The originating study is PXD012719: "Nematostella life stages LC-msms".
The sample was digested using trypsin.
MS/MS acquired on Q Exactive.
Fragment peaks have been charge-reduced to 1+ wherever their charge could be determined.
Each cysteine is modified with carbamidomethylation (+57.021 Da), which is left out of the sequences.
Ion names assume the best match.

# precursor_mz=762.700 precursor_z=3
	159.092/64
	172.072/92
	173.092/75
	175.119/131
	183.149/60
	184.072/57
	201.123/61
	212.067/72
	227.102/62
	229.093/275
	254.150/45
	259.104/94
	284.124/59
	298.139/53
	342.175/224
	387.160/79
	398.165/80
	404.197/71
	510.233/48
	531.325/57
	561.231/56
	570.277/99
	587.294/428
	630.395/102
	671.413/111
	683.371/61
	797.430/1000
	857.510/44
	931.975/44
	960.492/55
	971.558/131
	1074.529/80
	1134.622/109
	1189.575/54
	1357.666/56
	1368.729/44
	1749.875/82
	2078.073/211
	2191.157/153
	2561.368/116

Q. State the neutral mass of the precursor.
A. Multiplying (m/z − 1.00728) by 3 gives a neutral mass of 2285.078 Da.

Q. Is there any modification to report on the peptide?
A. The answer is no.

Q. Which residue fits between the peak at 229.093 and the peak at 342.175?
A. gap=113.082; residue=leucine or isoleucine (L/I); residue mass=113.084

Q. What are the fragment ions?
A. {"175.119": "y1 +R", "587.294": "y4 +PWE", "797.430": "y6 +PL", "960.492": "y7 +Y", "1074.529": "y8 +N", "1189.575": "y9 +D", "1357.666": "y11 +PA", "229.093": "b2 +NN", "342.175": "b3 +I", "683.371": "b6 +VEI", "212.067": "b2-NH3", "284.124": "internal DPA", "398.165": "internal PADN", "561.231": "internal PADNY", "159.092": "imm(W)"}

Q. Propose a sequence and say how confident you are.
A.
1. NNIVEIMDPADNYPLPWER [99%]

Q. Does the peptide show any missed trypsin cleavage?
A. None.

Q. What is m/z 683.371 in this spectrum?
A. m/z 683.371 is identified as b6, representing the first 6 residues (NNIVEI), charge 1+.

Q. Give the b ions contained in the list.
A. b2, b3 and b6.